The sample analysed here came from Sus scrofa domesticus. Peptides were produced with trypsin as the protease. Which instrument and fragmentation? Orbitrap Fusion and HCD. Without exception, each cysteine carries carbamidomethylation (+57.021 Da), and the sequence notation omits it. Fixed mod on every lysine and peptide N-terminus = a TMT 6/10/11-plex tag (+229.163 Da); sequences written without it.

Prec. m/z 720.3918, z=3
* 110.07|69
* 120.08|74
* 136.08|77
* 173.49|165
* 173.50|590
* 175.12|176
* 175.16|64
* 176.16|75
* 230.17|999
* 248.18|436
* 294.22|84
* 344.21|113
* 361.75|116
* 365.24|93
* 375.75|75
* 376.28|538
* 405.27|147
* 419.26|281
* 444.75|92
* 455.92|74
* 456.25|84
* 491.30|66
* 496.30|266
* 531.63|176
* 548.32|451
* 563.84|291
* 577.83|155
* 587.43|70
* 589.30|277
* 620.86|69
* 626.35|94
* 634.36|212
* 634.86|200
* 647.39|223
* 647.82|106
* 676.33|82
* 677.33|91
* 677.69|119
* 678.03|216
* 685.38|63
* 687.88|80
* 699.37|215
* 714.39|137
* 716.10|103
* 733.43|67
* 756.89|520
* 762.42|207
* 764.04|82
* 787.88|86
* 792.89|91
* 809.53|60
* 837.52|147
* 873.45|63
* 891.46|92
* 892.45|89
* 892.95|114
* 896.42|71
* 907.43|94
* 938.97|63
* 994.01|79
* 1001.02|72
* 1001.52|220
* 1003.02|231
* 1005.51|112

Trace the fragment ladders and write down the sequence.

The precursor m/z of 720.3918 at charge 3+ translates to a neutral mass of 2158.154 Da.

y ladder, read from the C-terminal end, beginning with water plus a proton (19.018):
y1 376.28: +357.26 = K(+229.16)
y2 491.30: +115.02 = D
y3 548.32: +57.02 = G
y4 647.39: +99.07 = V
y5 762.42: +115.03 = D
y6 891.46: +129.04 = E
y7 1005.51: +114.05 = N
Last y ion to whole peptide (MH+): 1153.65 = a gap that this step does not resolve

Beginning at a proton (1.007), read the b ions from the N-terminus:
b1 587.43: +586.42 = K(+229.16) with the terminal +229.16
b3 837.52: +250.09 = a gap, perhaps S + Y

Joining the ladders at b 837.52 and y 1005.51: 317.14 = a gap, perhaps M + W

Partial sequence: K{250.09}{317.14}NEDVGDK.

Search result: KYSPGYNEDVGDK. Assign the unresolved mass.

250.09 Da is YS, whose residues add up to 250.095.
317.14 Da is PGY, whose residues add up to 317.138.
Calculated mass 2158.151 Da; observed 2158.154 Da.

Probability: 99%
Annotated peaks:
mz,ion
136.08,immonium Y
230.17,cleaved tag
294.22,b1 2+
375.75,b2 2+
376.28,y1
419.26,b3 2+
491.30,y2
496.30,b5 2+
548.32,y3
577.83,b6 2+
587.43,b1
634.86,b7 2+
647.39,y4
699.37,b8 2+
714.39,parent-H2O 3+
756.89,b9 2+
762.42,y5
809.53,a3
837.52,b3
873.45,y6-H2O
891.46,y6
892.45,b12 2+
892.95,b12 2+ M+1
1005.51,y7